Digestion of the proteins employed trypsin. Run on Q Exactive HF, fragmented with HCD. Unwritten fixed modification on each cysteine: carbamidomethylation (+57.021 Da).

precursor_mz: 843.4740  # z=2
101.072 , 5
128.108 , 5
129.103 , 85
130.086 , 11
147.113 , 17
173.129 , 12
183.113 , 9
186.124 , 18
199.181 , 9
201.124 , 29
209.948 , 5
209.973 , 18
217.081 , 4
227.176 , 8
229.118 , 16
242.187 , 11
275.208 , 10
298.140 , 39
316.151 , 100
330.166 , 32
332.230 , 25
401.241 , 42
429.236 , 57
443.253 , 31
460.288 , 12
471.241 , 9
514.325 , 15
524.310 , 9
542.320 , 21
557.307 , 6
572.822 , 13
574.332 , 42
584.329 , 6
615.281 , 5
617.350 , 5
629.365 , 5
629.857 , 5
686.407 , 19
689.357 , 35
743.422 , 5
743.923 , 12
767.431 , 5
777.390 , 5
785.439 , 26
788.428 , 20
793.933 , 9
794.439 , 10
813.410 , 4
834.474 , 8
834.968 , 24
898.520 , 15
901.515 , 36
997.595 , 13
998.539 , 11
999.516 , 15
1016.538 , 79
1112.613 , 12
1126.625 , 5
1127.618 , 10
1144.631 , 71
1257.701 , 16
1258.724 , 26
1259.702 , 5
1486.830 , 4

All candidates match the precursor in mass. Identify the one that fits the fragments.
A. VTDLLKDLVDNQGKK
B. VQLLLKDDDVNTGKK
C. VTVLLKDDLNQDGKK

It is A, VTDLLKDLVDNQGKK. How many b and y ions match? 22 for A, 4 for B and 8 for C.

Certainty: 99%
Peak labels:
147.11	y1
275.21	y2
332.23	y3
460.29	y4
574.33	y5
689.36	y6
788.43	y7
901.52	y8
1016.54	y9
1144.63	y10
572.82	y10^2+
629.37	y11^2+
743.42	y13^2+
793.93	y14^2+
201.12	b2
316.15	b3
429.24	b4
542.32	b5
785.44	b7
898.52	b8
997.60	b9
1112.61	b10
129.10	y1-H2O
130.09	y1-NH3
557.31	y5-NH3
998.54	y9-H2O
999.52	y9-NH3
1126.63	y10-H2O
1127.62	y10-NH3
183.11	b2-H2O
298.14	b3-H2O
524.31	b5-H2O
767.43	b7-H2O
173.13	a2
401.24	a4
514.33	a5
834.47	precursor-H2O^2+
834.97	precursor-NH3^2+
186.12	int(GK)
199.18	int(LL-CO)
217.08	int(TD)
227.18	int(LL)
229.12	int(DL)
242.19	int(LK)
330.17	int(TDL)
443.25	int(TDLL)
101.07	immonium Q
794.44	y14^2+ isotope